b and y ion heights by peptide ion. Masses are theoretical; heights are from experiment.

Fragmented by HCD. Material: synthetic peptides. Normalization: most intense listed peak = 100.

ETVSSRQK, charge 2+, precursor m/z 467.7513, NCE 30
-----
147.113 / 19 <y1+>
231.098 / 19 <b2+>
303.172 / 16 <y5++>
352.706 / 29 <y6++>
403.230 / 23 <y7++>
518.305 / 27 <y4+>
605.337 / 100 <y5+>
704.405 / 48 <y6+>
-----

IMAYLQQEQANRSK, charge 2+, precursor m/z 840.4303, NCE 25
-----
234.145 / 32 <y2+>
245.132 / 41 <b2+>
316.169 / 37 <b3+>
479.232 / 64 <b4+>
592.316 / 32 <b5+>
601.318 / 46 <y10++>
682.849 / 100 <y11++>
703.385 / 30 <y6+>
718.368 / 98 <y12++>
720.375 / 33 <b6+>
783.888 / 99 <y13++>
832.427 / 99 <y7+>
960.486 / 64 <y8+>
1088.544 / 96 <y9+>
1201.628 / 76 <y10+>
1435.729 / 51 <y12+>
1446.716 / 29 <b12+>
-----

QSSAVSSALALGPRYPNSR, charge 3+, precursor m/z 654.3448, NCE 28
-----
175.119 / 1 <y1+>
216.098 / 5 <b2+>
303.130 / 2 <b3+>
374.167 / 2 <b4+>
445.236 / 1 <y7++>
473.235 / 2 <b5+>
473.247 / 2 <y4+>
473.746 / 2 <y8++>
530.288 / 1 <y9++>
565.807 / 2 <y10++>
622.349 / 4 <y11++>
657.867 / 8 <y12++>
701.383 / 19 <y13++>
744.894 / 100 <b15++>
744.900 / 100 <y14++>
794.434 / 31 <y15++>
829.952 / 13 <y16++>
873.468 / 31 <y17++>
916.984 / 10 <y18++>
-----